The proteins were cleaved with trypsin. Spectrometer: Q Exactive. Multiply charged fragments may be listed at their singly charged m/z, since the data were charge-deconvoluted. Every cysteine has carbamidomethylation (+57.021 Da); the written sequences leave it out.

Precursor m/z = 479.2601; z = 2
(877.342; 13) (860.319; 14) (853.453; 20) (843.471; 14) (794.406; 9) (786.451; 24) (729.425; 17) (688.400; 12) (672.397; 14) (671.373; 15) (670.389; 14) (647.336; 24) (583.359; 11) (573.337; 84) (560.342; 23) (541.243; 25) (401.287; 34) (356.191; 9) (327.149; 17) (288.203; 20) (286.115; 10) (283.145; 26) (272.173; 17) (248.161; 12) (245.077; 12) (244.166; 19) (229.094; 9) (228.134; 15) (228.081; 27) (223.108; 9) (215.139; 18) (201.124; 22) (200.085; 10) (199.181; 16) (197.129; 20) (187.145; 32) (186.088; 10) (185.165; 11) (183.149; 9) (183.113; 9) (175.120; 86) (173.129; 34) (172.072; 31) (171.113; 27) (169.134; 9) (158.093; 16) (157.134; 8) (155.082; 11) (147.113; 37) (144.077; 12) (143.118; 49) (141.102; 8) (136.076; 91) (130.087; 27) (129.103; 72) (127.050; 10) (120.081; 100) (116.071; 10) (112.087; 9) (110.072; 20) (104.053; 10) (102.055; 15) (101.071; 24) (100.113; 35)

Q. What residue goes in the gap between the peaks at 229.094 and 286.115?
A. The gap amounts to 57.021; the matching residue is glycine (G) at residue mass 57.021.

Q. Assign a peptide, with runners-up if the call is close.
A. NGGGVGDILR [99%]

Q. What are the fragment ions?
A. 112.087 = imm R-17 | 144.077 = a2 | 158.093 = y1-17 | 172.072 = b2 | 175.120 = y1 | 229.094 = b3 | 286.115 = b4 | 288.203 = y2 | 401.287 = y3 | 573.337 = y5 | 729.425 = y7 | 786.451 = y8 | 843.471 = y9

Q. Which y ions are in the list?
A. y1, y2, y3, y5, y7, y8 and y9.